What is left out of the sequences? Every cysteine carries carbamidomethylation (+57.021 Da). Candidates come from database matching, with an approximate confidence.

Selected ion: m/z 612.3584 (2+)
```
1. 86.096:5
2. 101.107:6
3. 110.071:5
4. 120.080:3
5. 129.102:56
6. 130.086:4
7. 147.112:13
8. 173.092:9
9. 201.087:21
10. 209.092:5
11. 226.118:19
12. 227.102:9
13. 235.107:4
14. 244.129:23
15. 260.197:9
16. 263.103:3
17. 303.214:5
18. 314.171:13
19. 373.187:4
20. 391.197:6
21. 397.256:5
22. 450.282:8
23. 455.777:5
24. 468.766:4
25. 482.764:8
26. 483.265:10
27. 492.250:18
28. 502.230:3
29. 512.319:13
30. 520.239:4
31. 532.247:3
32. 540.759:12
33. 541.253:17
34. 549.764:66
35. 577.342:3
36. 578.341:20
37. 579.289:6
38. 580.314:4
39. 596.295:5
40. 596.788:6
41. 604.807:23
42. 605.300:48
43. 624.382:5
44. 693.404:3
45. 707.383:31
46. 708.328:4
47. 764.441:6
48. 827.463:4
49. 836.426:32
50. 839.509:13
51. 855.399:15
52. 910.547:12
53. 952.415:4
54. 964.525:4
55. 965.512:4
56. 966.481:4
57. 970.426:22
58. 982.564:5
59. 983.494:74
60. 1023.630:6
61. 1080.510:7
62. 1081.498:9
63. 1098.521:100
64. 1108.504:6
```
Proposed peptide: AELASKNIHIK
Conf.: confident
Not ruled out: -
Modifications: none
Precursor error: -0.9 ppm
Bonds covered: 7 of 10
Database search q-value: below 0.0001
Neutral mass: 1222.702 Da
Stretches of unproven order: A1-E2, S5-K6, N7-I8
Explained peaks: 129.102 -> y1-H2O, 201.087 -> b2, 147.112 -> y1, 839.509 -> y7, 314.171 -> b3, 512.319 -> y9^2, 910.547 -> y8, 173.092 -> a2, 260.197 -> y2, 482.764 -> b9^2, 101.107 -> imm. K, 1023.630 -> y9, 397.256 -> y3, 86.096 -> imm. L/I, 455.777 -> y8^2, 110.071 -> imm. H, 624.382 -> y5, 130.086 -> y1-NH3, 964.525 -> b9, 827.463 -> b8

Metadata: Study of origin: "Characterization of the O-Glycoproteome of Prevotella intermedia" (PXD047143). The material is from Prevotella intermedia ATCC 25611 = DSM 20706. Conditions of this sample: strain: ATCC 25611. Proteolysis was carried out with trypsin. Source instrument: Orbitrap Fusion Lumos.